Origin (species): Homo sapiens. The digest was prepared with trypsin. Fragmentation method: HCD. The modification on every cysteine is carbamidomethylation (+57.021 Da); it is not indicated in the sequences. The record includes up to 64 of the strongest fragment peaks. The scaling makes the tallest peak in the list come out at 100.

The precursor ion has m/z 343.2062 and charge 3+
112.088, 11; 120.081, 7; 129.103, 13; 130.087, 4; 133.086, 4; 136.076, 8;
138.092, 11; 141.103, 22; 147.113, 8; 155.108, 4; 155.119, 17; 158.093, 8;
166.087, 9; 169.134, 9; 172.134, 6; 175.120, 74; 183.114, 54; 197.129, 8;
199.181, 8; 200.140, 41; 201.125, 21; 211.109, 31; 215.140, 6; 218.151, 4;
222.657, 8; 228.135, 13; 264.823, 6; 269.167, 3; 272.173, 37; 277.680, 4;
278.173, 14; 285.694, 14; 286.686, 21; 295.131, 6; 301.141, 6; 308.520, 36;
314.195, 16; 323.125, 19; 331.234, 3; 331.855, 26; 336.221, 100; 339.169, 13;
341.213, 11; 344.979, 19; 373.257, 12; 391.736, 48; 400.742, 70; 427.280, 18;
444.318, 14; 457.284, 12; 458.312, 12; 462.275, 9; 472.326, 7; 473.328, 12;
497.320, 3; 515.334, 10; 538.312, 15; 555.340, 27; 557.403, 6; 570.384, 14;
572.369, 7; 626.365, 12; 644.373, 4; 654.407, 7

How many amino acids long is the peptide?
Residues: 8.

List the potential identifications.
NLEVQLRR, 0.99

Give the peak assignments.
175.120 is y1 +R, 222.657 is y3 2+ +LR, 572.369 is y4 +Q, 286.686 is y4 2+, 336.221 is y5 2+ +V, 400.742 is y6 2+ +E, 457.284 is y7 2+ +L, 228.135 is b2 +NL, 158.093 is y1-NH3, 314.195 is y2-NH3, 427.280 is y3-NH3, 555.340 is y4-NH3, 278.173 is y4-NH3 2+, 654.407 is y5-NH3, 391.736 is y6-H2O 2+, 211.109 is b2-NH3, 339.169 is b3-H2O, 200.140 is a2, 497.320 is int VQLR, 112.088 is Imm-R-NH3